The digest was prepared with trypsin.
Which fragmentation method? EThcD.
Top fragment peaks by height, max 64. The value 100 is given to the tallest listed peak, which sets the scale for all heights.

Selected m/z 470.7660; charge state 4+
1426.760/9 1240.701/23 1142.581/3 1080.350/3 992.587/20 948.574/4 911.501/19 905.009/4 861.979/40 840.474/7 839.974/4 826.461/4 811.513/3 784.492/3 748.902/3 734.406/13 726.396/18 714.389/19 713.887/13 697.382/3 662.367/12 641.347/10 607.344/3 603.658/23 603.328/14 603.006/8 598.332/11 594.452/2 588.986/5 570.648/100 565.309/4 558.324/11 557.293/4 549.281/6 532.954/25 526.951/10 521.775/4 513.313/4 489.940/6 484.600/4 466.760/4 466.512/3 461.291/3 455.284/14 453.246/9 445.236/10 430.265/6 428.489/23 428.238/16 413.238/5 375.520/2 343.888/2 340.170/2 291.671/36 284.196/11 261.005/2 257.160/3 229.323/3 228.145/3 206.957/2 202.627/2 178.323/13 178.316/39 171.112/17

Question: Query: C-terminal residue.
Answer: Arginine, symbol R.

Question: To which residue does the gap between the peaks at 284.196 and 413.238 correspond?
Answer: A difference of 129.042 is observed; it matches glutamate (E), residue mass 129.043.

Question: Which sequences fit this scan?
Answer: GLLEQLIAHFTEGKPAR
ID confidence: very strong

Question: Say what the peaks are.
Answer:
b2+ 171.112
z4++ 228.145
b3+ 284.196
b4+ 413.238
y15++++ 428.238
y15++++ M+1 428.489
c4+ 430.265
z8++ 445.236
y8++ 453.246
z4+ 455.284
parent-NH3++++ 466.512
parent-NH3++++ M+1 466.760
z13+++ 484.600
y13+++ 489.940
z5+H+ 513.313
y9++ 521.775
y14+++ 532.954
z10++ 549.281
y10++ 557.293
c5+ 558.324
z15+++ 565.309
y15+++ 570.648
z16+++ 603.006
z6+ 641.347
z12++ 662.367
c13++ 713.887
c13++ M+1 714.389
z13++ 726.396
y13++ 734.406
c7+ 784.492
c15++ 826.461
c16++ 861.979
c9+ 992.587
c11+ 1240.701
c13+ 1426.760